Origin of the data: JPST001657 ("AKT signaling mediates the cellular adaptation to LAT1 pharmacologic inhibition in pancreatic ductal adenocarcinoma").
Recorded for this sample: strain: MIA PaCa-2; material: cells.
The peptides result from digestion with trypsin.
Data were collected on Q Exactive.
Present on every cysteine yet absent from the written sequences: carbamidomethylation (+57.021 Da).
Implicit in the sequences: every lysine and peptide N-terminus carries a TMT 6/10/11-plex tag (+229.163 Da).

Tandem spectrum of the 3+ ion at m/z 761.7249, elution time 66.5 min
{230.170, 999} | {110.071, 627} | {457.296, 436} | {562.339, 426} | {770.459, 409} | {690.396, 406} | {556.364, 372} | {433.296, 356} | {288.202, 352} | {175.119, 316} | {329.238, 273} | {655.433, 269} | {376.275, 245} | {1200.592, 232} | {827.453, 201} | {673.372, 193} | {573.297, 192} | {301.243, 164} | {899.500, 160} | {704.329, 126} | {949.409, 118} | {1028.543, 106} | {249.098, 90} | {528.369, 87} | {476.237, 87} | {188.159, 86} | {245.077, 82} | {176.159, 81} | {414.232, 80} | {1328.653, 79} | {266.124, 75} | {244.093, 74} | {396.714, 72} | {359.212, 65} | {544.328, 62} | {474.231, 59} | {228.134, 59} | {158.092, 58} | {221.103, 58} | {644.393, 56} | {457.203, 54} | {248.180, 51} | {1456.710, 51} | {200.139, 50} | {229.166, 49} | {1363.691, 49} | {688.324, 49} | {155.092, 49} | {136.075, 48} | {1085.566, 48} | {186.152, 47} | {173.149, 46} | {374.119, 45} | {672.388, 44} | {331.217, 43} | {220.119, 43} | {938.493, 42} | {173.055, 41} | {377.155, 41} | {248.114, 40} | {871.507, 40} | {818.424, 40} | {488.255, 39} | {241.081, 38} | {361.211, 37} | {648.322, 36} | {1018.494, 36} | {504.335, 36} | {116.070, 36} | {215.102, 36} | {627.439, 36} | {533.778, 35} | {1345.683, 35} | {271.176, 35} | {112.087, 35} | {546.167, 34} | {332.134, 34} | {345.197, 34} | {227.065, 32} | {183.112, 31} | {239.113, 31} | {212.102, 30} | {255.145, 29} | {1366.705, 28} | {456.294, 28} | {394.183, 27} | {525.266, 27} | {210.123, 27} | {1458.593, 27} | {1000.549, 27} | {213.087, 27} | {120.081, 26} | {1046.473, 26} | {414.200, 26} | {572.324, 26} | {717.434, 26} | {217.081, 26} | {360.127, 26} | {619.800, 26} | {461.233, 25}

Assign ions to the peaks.
y1 at 376.275; y2 at 433.296; y3 at 562.339; y4 at 690.396; y5 at 827.453; y5(2+) at 414.232; b1 at 329.238; b2 at 457.296; b3 at 556.364; b4 at 655.433; b5 at 770.459; b6 at 899.500; b7 at 1028.543; b8 at 1085.566; b9 at 1200.592; b10 at 1328.653; b11 at 1456.710; y3-H2O at 544.328; y4-H2O at 672.388; y4-NH3 at 673.372; y6-NH3 at 938.493; y7-NH3(2+) at 533.778; y9-NH3(2+) at 619.800; a1 at 301.243; a3 at 528.369; a4 at 627.439; a6 at 871.507; a7 at 1000.549; int GD at 173.055; int QV-CO at 200.139; int VD at 215.102; int DE-CO at 217.081; int DE-H2O at 227.065; int QV at 228.134; int DQ at 244.093; int DE at 245.077; int QH at 266.124; int DEE at 374.119; int QQH at 394.183; immonium H at 110.071; whole tag at 230.170

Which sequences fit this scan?
#1 VQVVDEEGDQQHQEGK - firm